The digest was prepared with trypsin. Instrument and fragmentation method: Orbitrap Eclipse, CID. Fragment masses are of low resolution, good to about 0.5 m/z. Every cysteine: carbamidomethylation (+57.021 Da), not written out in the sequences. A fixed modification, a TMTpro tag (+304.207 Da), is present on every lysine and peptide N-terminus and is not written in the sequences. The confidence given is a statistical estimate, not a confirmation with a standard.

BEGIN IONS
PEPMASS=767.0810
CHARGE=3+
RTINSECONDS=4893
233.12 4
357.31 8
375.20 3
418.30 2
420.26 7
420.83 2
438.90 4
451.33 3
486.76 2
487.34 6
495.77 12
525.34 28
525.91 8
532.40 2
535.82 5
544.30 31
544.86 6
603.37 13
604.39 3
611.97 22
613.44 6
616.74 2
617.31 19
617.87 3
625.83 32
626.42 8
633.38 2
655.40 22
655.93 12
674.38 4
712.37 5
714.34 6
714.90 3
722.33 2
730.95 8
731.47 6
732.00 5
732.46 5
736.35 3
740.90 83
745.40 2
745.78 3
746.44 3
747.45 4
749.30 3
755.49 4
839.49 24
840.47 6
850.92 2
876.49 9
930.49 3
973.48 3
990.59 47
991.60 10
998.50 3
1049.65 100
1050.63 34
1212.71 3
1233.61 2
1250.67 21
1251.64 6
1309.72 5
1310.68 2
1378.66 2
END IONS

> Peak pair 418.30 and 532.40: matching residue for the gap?
The step is 114.10; asparagine (N) has residue mass 114.04 and matches it.

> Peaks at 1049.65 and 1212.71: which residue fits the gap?
Peak-to-peak difference 163.06; matches tyrosine (Y), residue mass 163.06.

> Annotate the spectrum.
m/z 613.44: y(5)
m/z 839.49: y(7)
m/z 420.26: y(7)^2
m/z 1049.65: y(9)
m/z 525.34: y(9)^2
m/z 1212.71: y(10)
m/z 1309.72: y(11)
m/z 655.40: y(11)^2
m/z 712.37: y(12)^2
m/z 418.30: b(1)
m/z 532.40: b(2)
m/z 633.38: b(3)
m/z 747.45: b(4)
m/z 876.49: b(5)
m/z 990.59: b(6)
m/z 495.77: b(6)^2
m/z 544.30: b(7)^2
m/z 1250.67: b(8)
m/z 625.83: b(8)^2
m/z 674.38: b(9)^2
m/z 730.95: b(10)^2
m/z 973.48: b(6)-NH3
m/z 1233.61: b(8)-NH3
m/z 617.31: b(8)-H2O^2 or b(8)-NH3^2
m/z 840.47: y(7) M+1
m/z 991.60: b(6) M+1
m/z 1050.63: y(9) M+1
m/z 1251.64: b(8) M+1
m/z 1310.68: y(11) M+1

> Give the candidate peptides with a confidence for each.
LNTNENPYPLPEPLVER (99%)